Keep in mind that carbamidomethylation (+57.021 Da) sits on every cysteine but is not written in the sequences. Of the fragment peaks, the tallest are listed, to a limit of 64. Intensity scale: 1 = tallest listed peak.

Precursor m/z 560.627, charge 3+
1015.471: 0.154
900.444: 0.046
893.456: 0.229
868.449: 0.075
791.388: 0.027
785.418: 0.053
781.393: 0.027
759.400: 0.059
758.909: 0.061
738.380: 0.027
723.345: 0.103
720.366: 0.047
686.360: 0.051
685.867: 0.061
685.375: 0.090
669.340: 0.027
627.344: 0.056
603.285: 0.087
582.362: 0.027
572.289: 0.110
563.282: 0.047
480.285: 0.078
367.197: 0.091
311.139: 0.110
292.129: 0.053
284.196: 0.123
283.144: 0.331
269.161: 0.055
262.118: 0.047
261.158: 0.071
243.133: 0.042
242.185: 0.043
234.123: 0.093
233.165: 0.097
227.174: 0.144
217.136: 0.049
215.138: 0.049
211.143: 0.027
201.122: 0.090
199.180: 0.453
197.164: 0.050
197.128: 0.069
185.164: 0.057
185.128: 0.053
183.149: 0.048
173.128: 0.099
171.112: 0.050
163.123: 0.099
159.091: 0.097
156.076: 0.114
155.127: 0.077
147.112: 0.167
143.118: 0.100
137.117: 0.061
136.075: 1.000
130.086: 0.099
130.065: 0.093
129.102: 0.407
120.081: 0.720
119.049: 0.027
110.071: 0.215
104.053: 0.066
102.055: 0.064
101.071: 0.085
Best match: YFLLKN[Deamidated]DGTFIGYK
Match probability: 0.99
Protein's organism: Homo sapiens
Measured neutral mass: 1678.859 Da
Residues whose order the peaks leave open: G8-T9, G12-Y13
Peaks accounted for:
147.11 → y1
367.20 → y3
480.29 → y4
627.34 → y5
785.42 → y7
900.44 → y8
1015.47 → y9
572.29 → y10++
685.38 → y12++
758.91 → y13++
311.14 → b2
129.10 → y1-H2O
130.09 → y1-NH3
563.28 → y10-H2O++
283.14 → a2
143.12 → internal-IG-CO
171.11 → internal-IG
199.18 → internal-LL-CO
227.17 → internal-LL
233.17 → internal-FL-CO
242.19 → internal-LK
261.16 → internal-FL
120.08 → imm F
136.08 → imm Y

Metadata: Taxonomy: Homo sapiens. Experimental condition: material: prostate tissue (FFPE radical prostatectomy); extract: whole cell protein extract, SAX fractionated; method: Super-SILAC spike-in reference, Q Exactive. Digestion was done with trypsin. For these spectra the fragmentation method was HCD.